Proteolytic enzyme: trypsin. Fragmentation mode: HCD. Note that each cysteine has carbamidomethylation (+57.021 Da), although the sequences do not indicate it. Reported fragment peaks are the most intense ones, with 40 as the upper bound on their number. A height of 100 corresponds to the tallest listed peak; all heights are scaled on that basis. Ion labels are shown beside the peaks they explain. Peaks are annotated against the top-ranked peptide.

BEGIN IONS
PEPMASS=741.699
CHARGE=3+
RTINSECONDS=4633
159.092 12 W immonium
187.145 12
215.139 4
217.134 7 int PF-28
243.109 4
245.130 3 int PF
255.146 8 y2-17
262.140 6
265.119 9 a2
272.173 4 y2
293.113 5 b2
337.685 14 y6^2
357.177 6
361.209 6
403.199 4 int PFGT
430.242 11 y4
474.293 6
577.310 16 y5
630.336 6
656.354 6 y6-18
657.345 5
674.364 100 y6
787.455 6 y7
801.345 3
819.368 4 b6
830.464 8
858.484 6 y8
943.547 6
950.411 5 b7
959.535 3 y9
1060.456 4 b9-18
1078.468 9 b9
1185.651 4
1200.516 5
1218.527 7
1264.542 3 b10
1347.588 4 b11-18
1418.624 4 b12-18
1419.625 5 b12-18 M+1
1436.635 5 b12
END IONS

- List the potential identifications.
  {"EYFLEHMGAWTAIPFGTPR": "99%"}

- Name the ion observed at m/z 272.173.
  At m/z 272.173: y2, corresponding to the last 2 residues (PR), charge 1+.

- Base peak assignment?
  m/z 674.364 is labelled y6, which refers to the last 6 residues (PFGTPR), charge 1+.